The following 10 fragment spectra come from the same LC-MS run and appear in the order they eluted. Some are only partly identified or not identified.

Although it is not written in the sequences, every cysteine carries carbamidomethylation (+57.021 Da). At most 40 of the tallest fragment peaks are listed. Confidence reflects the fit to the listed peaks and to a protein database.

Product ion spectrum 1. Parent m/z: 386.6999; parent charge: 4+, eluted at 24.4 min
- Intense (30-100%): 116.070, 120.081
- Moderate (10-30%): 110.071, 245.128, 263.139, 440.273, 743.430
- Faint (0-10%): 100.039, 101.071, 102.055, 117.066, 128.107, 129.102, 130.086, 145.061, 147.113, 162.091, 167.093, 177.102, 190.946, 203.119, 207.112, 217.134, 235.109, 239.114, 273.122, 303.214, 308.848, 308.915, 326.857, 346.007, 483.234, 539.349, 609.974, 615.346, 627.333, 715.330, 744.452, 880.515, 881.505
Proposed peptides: {"(+42.01)-TFSGQTHGFVHRK": "99%"}
What each peak is: imm Q = 101.07; imm H = 110.07; a1 = 116.07; internal SG-CO = 117.07; imm F = 120.08; y1-H2O = 129.10; y1-NH3 = 130.09; internal SG = 145.06; y1 = 147.11; internal FS-CO = 207.11; internal FS = 235.11; internal TH = 239.11; a2 = 263.14; b2-H2O = 273.12; y2 = 303.21; y3 = 440.27; y11++ = 627.33; y6 = 743.43

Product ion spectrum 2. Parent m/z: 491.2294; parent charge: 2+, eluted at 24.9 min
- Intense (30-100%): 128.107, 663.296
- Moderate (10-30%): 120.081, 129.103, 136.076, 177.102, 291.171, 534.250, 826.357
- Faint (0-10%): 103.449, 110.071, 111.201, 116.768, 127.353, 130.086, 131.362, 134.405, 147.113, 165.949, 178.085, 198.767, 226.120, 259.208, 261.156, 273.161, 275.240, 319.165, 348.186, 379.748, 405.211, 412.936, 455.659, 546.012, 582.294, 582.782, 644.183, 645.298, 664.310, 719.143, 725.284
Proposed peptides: {"(+42.01)-LYEEGSNK": "99%"}
What each peak is: a1 = 128.11; y1-H2O = 129.10; y1-NH3 = 130.09; imm Y = 136.08; y1 = 147.11; y2 = 261.16; a2 = 291.17; b2 = 319.17; y3 = 348.19; y4 = 405.21; y5 = 534.25; y6 = 663.30; y7 = 826.36

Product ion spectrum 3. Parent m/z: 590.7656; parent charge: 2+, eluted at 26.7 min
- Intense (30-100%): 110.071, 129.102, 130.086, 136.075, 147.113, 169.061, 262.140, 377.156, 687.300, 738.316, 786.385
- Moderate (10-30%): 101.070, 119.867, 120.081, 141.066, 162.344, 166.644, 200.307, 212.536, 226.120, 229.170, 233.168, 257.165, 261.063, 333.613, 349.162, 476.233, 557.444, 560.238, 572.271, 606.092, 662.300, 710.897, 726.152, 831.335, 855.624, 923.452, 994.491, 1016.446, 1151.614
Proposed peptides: {"(+42.01)-SGAHVDFYDK": "90%"}
What each peak is: imm H = 110.07; imm F = 120.08; y1-H2O = 129.10; y1-NH3 = 130.09; imm Y = 136.08; y1 = 147.11; b2-H2O = 169.06; y2 = 262.14; b4-H2O = 377.16; b5-H2O = 476.23; y4 = 572.27; y5 = 687.30; b7-H2O = 738.32

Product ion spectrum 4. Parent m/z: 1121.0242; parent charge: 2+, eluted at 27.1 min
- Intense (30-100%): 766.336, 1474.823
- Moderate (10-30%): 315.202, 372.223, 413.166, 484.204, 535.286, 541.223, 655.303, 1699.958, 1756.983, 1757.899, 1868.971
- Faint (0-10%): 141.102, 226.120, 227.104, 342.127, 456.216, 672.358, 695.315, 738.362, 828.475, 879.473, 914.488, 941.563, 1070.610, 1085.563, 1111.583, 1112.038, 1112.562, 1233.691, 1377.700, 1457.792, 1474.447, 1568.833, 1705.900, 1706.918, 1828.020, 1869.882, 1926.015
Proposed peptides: {"APEDAGPQPGSYEIRHYGPAK isolated at M+1": "75%", "APEDAGPQ(+0.98)PGSYEIRHYGPAK": "15%"}
What each peak is, taking the likeliest candidate: a2 = 141.10; internal AGP = 226.12; y3 = 315.20; internal PED = 342.13; y4 = 372.22; b4 = 413.17; b5 = 484.20; y5 = 535.29; b6 = 541.22; b8 = 766.34; y12 = 1377.70

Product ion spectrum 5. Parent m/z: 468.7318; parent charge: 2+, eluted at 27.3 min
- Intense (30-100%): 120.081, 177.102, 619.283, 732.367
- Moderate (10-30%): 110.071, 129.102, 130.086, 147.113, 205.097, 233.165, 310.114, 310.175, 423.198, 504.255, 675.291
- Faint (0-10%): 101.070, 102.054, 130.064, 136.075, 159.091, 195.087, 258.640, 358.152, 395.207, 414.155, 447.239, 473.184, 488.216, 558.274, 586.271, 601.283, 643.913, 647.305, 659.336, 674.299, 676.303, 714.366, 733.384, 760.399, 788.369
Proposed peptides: {"GFIDGHYK": "99%"}
What each peak is: imm H = 110.07; imm F = 120.08; y1-H2O = 129.10; y1-NH3 = 130.09; imm Y = 136.08; y1 = 147.11; a2 = 177.10; internal GH = 195.09; b2 = 205.10; internal DGH = 310.11; y2 = 310.18; internal GHY = 358.15; internal IDGH = 423.20; y3 = 447.24; y4 = 504.26; y5 = 619.28; y6 = 732.37

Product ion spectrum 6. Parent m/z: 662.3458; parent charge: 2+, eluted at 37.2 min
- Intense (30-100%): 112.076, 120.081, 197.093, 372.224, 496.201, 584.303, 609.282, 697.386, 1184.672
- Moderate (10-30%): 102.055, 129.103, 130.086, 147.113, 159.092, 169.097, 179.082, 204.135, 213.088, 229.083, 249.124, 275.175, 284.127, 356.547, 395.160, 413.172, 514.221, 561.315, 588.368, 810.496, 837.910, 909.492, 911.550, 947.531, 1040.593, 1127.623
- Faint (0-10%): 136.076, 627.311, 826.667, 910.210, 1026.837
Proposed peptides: {"(+42.01)-PGSETIIPDPAGK": "99%"}
What each peak is: imm E = 102.06; a1 = 112.08; y1-H2O = 129.10; y1-NH3 = 130.09; y1 = 147.11; a2 = 169.10; b2-H2O = 179.08; b2 = 197.09; y2 = 204.14; internal PD = 213.09; y3 = 275.18; b3 = 284.13; y4 = 372.22; b4-H2O = 395.16; b4 = 413.17; b5-H2O = 496.20; b5 = 514.22; y6 = 584.30; b6-H2O = 609.28; b6 = 627.31; y7 = 697.39

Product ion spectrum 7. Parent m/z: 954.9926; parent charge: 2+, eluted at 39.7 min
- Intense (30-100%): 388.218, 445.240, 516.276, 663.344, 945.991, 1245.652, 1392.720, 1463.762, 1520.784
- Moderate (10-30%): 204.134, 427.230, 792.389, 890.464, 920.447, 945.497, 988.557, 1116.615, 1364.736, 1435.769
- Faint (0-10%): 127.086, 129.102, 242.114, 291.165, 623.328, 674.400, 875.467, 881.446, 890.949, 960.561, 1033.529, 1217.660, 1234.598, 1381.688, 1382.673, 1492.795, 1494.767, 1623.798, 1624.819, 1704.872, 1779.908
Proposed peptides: {"KRELFSNLQEFAGPSGK isolated at M+1": "90%"}
What each peak is: y1-H2O = 129.10; y2 = 204.13; internal GPS = 242.11; y3 = 291.17; y4 = 388.22; y5-H2O = 427.23; y5 = 445.24; y6 = 516.28; b10++ = 623.33; y7 = 663.34; b5 = 674.40; y8 = 792.39; b7 = 875.47; b16++ = 881.45; y16++ = 890.46; y9 = 920.45; prec-H2O++ = 945.50; prec-NH3++ = 945.99; a8 = 960.56; b8 = 988.56; y10 = 1033.53; b9 = 1116.62; a10 = 1217.66; y12 = 1234.60; b10 = 1245.65; a11 = 1364.74; y13 = 1381.69; b11 = 1392.72; a12 = 1435.77; b12 = 1463.76; a13 = 1492.80; y14 = 1494.77; b13 = 1520.78; y15 = 1623.80; b15 = 1704.87; y16 = 1779.91

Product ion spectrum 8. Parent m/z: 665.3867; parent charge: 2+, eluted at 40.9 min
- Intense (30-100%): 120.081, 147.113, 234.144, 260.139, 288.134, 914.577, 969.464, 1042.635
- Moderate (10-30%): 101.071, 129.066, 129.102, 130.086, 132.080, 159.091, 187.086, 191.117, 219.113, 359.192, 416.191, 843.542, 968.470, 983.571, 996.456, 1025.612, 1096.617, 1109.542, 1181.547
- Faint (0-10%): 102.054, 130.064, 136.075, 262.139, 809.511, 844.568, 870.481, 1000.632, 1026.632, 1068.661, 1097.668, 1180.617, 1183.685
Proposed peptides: {"TWQANLRLISK": "99%"}
What each peak is: imm Q = 101.07; y1-H2O = 129.10; y1-NH3 = 130.09; y1 = 147.11; imm W = 159.09; y2 = 234.14; a2 = 260.14; b2 = 288.13; b3 = 416.19; y7 = 843.54; y8 = 914.58; y9-NH3 = 1025.61; y9 = 1042.64; b9 = 1096.62

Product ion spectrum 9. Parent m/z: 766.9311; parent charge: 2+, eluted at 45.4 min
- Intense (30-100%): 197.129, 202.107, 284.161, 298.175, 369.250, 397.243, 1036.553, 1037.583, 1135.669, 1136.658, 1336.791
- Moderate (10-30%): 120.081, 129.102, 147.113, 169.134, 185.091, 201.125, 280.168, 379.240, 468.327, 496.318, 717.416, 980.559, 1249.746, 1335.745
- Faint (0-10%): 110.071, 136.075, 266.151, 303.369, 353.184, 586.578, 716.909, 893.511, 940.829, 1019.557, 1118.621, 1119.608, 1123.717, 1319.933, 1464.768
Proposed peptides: {"VPSLVGSFIRSQNK isolated at M+1": "90%"}
What each peak is: imm F = 120.08; y1-H2O = 129.10; y1 = 147.11; a2 = 169.13; b2 = 197.13; b3-H2O = 266.15; internal PSL-H2O = 280.17; b3 = 284.16; internal PSL = 298.18; a4 = 369.25; b4-H2O = 379.24; b4 = 397.24; b5 = 496.32; y13++ = 716.91; y13++ isotope = 717.42; y9 = 1036.55; y12 = 1335.75

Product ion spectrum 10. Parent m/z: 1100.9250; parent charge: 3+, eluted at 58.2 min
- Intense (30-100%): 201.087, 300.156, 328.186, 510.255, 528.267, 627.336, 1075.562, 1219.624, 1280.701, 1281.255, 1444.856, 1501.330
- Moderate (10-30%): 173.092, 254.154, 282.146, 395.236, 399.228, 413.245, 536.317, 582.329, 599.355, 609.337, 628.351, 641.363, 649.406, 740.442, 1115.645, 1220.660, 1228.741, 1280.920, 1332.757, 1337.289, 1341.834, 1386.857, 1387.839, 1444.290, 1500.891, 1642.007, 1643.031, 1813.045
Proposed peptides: {"EAVLDVIPTDIHQRAPVILGSPDDVLEFLK isolated at M+1": "90%"}
What each peak is: a2 = 173.09; b2 = 201.09; b3-H2O = 282.15; b3 = 300.16; internal VLD = 328.19; b4-H2O = 395.24; internal AVLD = 399.23; b4 = 413.25; b5-H2O = 510.26; b5 = 528.27; y4 = 536.32; b6 = 627.34; y9 = 1075.56; y11 = 1219.62; y23++ = 1280.70; y26++ = 1444.29

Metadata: Derived from Homo sapiens. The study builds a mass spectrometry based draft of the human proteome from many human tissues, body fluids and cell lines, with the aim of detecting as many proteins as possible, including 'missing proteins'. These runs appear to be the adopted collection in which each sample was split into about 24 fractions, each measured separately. The protein sample was treated with trypsin for digestion. Ion dissociation was performed by HCD.